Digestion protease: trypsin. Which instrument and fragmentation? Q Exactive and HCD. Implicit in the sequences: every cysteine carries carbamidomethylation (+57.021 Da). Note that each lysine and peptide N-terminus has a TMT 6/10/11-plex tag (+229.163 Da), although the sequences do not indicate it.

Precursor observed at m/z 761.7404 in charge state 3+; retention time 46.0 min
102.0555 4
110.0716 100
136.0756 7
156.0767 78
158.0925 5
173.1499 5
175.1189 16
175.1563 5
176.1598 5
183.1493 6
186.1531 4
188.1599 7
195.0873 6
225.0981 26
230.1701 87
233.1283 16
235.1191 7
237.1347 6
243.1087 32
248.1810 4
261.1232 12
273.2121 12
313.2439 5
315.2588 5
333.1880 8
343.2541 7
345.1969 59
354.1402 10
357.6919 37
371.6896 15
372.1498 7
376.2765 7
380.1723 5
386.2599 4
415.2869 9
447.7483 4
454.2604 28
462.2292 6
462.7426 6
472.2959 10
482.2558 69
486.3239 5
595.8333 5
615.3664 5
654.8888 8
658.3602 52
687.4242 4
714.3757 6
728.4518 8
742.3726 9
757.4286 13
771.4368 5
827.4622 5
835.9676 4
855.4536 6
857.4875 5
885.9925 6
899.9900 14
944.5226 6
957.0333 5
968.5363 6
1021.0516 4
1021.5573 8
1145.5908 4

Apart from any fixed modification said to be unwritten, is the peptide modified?
Nope.

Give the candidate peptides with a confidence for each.
DHPYISEIKQEIESH
Probability correct: 0.99
Could also be: none in contention

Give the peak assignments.
immonium E: 102.0555
immonium H: 110.0716
immonium Y: 136.0756
y1: 156.0767
y2-H2O: 225.0981
whole tag: 230.1701
int. PY-CO: 233.1283
int. HP: 235.1191
y2: 243.1087
int. PY: 261.1232
b1: 345.1969
y3-H2O: 354.1402
b4^2+: 371.6896
y3: 372.1498
a2: 454.2604
b6-H2O^2+: 462.7426
b2: 482.2558
int. KQ: 486.3239
int. KQE: 615.3664
int. SEIK: 687.4242
a4: 714.3757
int. EIKQ: 728.4518
b4: 742.3726
b9^2+: 771.4368
a5: 827.4622
b5: 855.4536
b11^2+: 899.9900
b13^2+: 1021.0516
b13^2+ isotope: 1021.5573

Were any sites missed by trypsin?
Yes: after K9 (1 in all).

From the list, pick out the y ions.
y1, y2 and y3.

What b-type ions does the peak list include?
b1, b2, b4, b5, b9, b11 and b13.